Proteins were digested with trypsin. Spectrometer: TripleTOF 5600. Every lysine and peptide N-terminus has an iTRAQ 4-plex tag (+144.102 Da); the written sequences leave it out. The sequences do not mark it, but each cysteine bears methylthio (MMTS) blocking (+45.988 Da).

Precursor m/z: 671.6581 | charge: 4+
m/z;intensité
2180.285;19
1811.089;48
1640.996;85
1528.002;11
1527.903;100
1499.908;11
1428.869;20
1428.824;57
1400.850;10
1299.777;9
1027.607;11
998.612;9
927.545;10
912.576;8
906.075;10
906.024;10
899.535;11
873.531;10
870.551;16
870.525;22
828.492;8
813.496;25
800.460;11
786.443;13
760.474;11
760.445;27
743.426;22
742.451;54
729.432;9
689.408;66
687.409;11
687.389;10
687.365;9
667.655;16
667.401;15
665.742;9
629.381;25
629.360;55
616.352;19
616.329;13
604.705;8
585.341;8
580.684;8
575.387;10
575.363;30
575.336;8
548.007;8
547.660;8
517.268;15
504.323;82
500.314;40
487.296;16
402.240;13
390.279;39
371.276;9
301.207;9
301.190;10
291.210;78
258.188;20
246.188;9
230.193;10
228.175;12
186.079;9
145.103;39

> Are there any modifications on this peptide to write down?
Modifications to report: none.

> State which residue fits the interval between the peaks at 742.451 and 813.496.
The spacing of 71.045 matches alanine (A), whose residue mass is 71.037.

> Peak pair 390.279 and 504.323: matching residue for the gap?
Gap of 114.044 observed, consistent with residue mass 114.043 for asparagine (N).

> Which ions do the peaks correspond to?
1527.903 b11; 1640.996 b12; 504.323 y3; 291.210 y1; 689.408 y5; 1428.824 b10; 629.360 b4; 742.451 b5; 1811.089 b14; 500.314 b3; 390.279 y2; 575.363 y4; 760.445 y6; 813.496 b6; 743.426 y6-NH3; 870.525 b13++; 2180.285 b18; 667.655 parent-NH3++++ isotope; 487.296 y3-NH3; 667.401 parent-NH3++++; 873.531 y7; 906.024 b14++; 927.545 y8-NH3; 371.276 b2; 1299.777 b9

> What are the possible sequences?
ILEEIAVDKEVIVALANANVK
Confidence in the match: confident
Close rivals: none found

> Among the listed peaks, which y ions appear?
y1, y2, y3, y4, y5, y6 and y7.

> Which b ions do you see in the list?
b2, b3, b4, b5, b6, b9, b10, b11, b12, b13, b14 and b18.

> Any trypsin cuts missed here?
The sequence shows 1: after K9.

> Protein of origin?
Arabinosyltransferase RRA3 (RRA3, Q9LN62), residues 148 to 168.